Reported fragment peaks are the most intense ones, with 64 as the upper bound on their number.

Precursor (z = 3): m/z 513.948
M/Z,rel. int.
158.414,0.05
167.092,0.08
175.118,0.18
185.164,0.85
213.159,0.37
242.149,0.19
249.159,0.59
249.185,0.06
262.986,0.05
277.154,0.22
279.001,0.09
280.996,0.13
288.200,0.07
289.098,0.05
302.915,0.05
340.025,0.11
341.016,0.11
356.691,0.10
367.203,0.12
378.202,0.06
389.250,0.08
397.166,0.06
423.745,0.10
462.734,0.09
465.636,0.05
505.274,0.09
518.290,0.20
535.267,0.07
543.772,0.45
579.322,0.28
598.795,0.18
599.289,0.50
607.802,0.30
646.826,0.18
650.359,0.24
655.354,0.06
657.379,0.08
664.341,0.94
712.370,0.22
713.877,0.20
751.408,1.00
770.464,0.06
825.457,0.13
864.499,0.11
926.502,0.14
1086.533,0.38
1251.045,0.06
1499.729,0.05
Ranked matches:
1. LVLQC[Carbamidomethyl]TLH[Carbamidomethyl]ETIR | 90%
Theoretical neutral mass: 1538.8239 Da
Matched intensity: 56%
Bond coverage: 11 of 11
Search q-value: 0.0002
Annotated peaks: 175.118 is y1; 185.164 is a2; 213.159 is b2; 242.149 is internal LQ; 288.200 is y2; 289.098 is internal QC[Carbamidomethyl]; 356.691 is y5 2+; 389.250 is y3; 518.290 is y4; 543.772 is y8 2+; 598.795 is y9-H2O 2+; 599.289 is y9-NH3 2+; 607.802 is y9 2+; 664.341 is y10 2+; 712.370 is y5; 713.877 is y11 2+; 825.457 is y6; 926.502 is y7; 1086.533 is y8

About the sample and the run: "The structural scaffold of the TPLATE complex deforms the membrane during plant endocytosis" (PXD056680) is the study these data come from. The sample was sourced from Arabidopsis thaliana. Cleavage enzyme: trypsin.